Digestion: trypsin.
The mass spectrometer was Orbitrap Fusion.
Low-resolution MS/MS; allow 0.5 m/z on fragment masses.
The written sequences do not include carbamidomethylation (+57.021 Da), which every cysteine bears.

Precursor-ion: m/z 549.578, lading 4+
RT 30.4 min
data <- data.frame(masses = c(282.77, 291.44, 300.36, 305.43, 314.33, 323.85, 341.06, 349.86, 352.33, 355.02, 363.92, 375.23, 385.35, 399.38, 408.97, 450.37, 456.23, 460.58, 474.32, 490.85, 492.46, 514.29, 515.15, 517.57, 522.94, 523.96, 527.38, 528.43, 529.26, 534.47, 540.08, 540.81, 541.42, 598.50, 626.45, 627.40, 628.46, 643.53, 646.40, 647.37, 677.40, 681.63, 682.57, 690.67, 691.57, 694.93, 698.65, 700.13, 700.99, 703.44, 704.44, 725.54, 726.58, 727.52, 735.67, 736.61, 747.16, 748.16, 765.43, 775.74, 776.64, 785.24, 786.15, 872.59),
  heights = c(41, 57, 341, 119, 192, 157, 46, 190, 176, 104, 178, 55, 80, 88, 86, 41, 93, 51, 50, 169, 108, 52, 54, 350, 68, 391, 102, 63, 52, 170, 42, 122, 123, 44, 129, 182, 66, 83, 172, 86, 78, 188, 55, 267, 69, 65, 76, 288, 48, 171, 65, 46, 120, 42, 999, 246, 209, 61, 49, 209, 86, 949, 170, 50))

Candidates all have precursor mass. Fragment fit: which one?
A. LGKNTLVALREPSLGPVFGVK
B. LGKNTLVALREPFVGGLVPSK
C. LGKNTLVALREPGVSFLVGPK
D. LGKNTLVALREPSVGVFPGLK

Choice A, LGKNTLVALREPSLGPVFGVK.

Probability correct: 99%
Assigned peaks:
314.33,b6++
323.85,y6++
352.33,y7++
363.92,b7++
399.38,b8++ or b11+++
408.97,y8++
450.37,y4
490.85,y14+++
514.29,b5
517.57,b15+++
523.96,y15+++
598.50,b11++
627.40,b6
643.53,y12++
646.40,y6
647.37,y6 13C
681.63,b13-H2O++
690.67,b13++
700.13,y13++
703.44,y7
704.44,y7 13C
726.58,b7 or y14-H2O++
735.67,y14++
747.16,b14++
775.74,b15++
785.24,y15++